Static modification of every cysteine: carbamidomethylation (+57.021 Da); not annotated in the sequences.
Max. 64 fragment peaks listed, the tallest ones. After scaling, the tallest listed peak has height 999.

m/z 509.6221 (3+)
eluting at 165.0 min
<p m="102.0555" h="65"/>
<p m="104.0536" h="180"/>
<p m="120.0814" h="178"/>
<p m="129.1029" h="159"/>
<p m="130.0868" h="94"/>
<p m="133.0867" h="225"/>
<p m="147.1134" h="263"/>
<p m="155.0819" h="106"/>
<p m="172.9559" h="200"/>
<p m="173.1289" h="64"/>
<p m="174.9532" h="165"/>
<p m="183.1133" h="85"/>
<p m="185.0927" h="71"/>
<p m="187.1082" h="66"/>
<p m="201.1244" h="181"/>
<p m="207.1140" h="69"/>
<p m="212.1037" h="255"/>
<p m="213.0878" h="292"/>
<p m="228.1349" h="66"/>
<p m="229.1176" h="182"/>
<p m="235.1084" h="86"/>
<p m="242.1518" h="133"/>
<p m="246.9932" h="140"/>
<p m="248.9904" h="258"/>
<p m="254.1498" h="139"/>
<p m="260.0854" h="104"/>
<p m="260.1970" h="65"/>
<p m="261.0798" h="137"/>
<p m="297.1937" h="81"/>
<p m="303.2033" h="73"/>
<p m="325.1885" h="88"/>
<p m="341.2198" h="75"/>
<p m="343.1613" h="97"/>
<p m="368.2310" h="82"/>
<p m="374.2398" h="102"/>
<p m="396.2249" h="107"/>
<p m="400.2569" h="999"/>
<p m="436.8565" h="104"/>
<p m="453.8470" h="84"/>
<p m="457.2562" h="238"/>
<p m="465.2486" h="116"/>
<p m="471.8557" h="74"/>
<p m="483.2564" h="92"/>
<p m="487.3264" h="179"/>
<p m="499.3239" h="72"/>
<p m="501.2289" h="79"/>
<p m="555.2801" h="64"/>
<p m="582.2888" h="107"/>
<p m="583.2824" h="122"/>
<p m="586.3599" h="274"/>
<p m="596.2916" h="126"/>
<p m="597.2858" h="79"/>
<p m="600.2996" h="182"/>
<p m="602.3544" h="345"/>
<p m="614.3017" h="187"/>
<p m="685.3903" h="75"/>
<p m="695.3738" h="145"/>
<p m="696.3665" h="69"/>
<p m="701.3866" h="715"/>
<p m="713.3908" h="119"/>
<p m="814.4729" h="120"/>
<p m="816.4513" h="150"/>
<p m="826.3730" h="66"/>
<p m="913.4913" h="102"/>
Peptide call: QLVSDGLLDSVPGVK [99%]
PTMs: none
Formula: C67H115N17O23
Monoisotopic mass: 1525.8352 Da
Matched intensity: 40%
Measured neutral mass: 1525.844 Da
Assignments:
| m/z | ion |
|---|---|
| 129.10 | y1-H2O |
| 130.09 | y1-NH3 |
| 147.11 | y1 |
| 242.15 | b2 |
| 254.15 | internal VPG |
| 303.20 | y3 |
| 341.22 | b3 |
| 400.26 | y4 |
| 499.32 | y5 |
| 582.29 | b6-H2O |
| 583.28 | b6-NH3 |
| 586.36 | y6 |
| 600.30 | b6 |
| 685.39 | a7 |
| 695.37 | b7-H2O |
| 696.37 | b7-NH3 |
| 701.39 | y7 |
| 713.39 | b7 |
| 814.47 | y8 |
Probable co-eluting peptide: APNISMPDVDLNLK/3 at m/z 509.60, with y2 260.20, y3 374.24, b4 396.22, b5 483.26, y4 487.33, y5 602.35, b6 614.30, y7 816.45

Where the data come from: Source species: Homo sapiens. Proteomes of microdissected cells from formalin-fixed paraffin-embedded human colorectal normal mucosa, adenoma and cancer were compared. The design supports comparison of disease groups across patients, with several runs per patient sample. The sample: material: colorectal tissue, microdissected cells (FFPE); clinical group: adenoma. Digestion: trypsin. Method used for fragmentation: HCD.